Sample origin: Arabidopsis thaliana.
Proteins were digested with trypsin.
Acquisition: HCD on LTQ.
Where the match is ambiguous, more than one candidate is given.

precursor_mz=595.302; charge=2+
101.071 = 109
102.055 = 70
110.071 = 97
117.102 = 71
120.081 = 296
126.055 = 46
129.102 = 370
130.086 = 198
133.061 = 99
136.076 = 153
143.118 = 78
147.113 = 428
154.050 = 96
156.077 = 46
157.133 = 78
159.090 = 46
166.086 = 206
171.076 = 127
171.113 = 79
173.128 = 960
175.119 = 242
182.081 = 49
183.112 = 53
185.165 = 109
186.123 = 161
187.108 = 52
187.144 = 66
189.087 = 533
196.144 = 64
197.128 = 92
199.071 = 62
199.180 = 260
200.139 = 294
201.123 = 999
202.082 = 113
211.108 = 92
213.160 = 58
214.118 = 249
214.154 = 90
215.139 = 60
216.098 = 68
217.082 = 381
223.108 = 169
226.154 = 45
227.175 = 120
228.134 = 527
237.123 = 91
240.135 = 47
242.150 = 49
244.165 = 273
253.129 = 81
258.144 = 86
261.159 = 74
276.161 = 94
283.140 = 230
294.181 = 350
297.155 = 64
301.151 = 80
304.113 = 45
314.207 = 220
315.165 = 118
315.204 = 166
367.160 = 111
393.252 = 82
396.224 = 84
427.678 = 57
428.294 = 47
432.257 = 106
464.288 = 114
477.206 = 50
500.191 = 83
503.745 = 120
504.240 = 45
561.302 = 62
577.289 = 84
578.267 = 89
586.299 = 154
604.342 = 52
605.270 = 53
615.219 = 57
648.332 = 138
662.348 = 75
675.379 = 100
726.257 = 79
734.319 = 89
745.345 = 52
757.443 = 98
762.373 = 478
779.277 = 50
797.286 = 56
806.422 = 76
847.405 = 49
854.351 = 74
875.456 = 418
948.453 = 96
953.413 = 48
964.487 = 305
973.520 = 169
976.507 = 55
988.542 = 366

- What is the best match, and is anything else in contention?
  SESETDILAPK (confident)

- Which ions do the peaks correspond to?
  - 189.09: a2
- 147.11: y1
- 217.08: b2
- 129.10: y1-H2O
- 244.17: y2
- 130.09: y1-NH3
- 973.52: y9
- 315.20: y3
- 586.30: precursor-H2O++
- 757.44: y7
- 102.06: immonium E
- 199.07: b2-H2O
- 226.15: y2-H2O
- 304.11: b3